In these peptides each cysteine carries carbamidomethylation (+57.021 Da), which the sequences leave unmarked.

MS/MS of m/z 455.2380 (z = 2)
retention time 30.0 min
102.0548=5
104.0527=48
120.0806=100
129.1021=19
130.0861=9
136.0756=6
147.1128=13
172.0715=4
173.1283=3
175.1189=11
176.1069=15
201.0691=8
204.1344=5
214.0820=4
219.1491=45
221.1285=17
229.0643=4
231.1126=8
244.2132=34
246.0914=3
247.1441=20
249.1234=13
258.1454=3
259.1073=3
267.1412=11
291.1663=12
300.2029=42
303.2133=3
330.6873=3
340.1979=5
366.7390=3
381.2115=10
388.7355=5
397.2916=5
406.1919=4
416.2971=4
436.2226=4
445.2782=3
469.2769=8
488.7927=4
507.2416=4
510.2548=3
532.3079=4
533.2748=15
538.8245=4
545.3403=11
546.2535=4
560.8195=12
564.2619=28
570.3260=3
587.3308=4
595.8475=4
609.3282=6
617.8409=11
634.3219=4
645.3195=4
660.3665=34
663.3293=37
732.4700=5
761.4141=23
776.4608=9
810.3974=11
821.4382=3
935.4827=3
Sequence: VFVGTDSGK
Confidence: confident
PTMs: none | Molecular formula: C40H64N10O14 | Monoisotopic mass: 908.4603 Da | Precursor error: +1.2 ppm | Intensity explained: 41% | Backbone bonds with an ion: 8 of 8 | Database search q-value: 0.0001 | Taxon: Entamoeba histolytica | Residues whose order the peaks leave open: none
Labelled peaks:
102.0548=5 = ?
104.0527=48 = ?
120.0806=100 = F immonium
129.1021=19 = y1-H2O
130.0861=9 = y1-NH3
136.0756=6 = ?
147.1128=13 = y1
172.0715=4 = ?
173.1283=3 = ?
175.1189=11 = ?
176.1069=15 = ?
201.0691=8 = ?
204.1344=5 = y2
214.0820=4 = ?
219.1491=45 = a2
221.1285=17 = ?
229.0643=4 = ?
231.1126=8 = ?
244.2132=34 = ?
246.0914=3 = ?
247.1441=20 = b2
249.1234=13 = ?
258.1454=3 = VGT internal
259.1073=3 = ?
267.1412=11 = ?
291.1663=12 = y3
300.2029=42 = ?
303.2133=3 = ?
330.6873=3 = ?
340.1979=5 = ?
366.7390=3 = ?
381.2115=10 = ?
388.7355=5 = ?
397.2916=5 = ?
406.1919=4 = y4
416.2971=4 = ?
436.2226=4 = ?
445.2782=3 = ?
469.2769=8 = ?
488.7927=4 = ?
507.2416=4 = y5
510.2548=3 = ?
532.3079=4 = ?
533.2748=15 = ?
538.8245=4 = ?
545.3403=11 = ?
546.2535=4 = y6-H2O
560.8195=12 = ?
564.2619=28 = y6
570.3260=3 = ?
587.3308=4 = ?
595.8475=4 = ?
609.3282=6 = ?
617.8409=11 = ?
634.3219=4 = ?
645.3195=4 = y7-H2O
660.3665=34 = ?
663.3293=37 = y7
732.4700=5 = ?
761.4141=23 = ?
776.4608=9 = ?
810.3974=11 = y8
821.4382=3 = ?
935.4827=3 = ?
Further peaks fit a co-eluting peptide: FTDELKR [z=2] - y1 175.1189, b2 249.1234, y2 303.2133, y3 416.2971, y4 545.3403, y5 660.3665, y6 761.4141

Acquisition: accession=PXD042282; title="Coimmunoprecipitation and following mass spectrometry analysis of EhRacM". Sampled organism(s): Entamoeba histolytica HM-1:IMSS. DSP crosslinking, anti-HA agarose immunoprecipitation, HA-peptide elution; SP3 cleanup, reduction/alkylation, on-bead trypsin digestion; nanoLC C18 reverse-phase, Orbitrap Fusion Lumos DDA with HCD; Mascot/Scaffold search. Experimental condition: strain: HM-1:IMSS; material: trophozoites; genotype: empty vector (pEhEx-HA mock); treatment: DSP crosslinking; medium: BIS medium; extract: anti-HA co-immunoprecipitation eluate. The proteins underwent trypsin digestion. The instrument in this experiment was Orbitrap Fusion Lumos.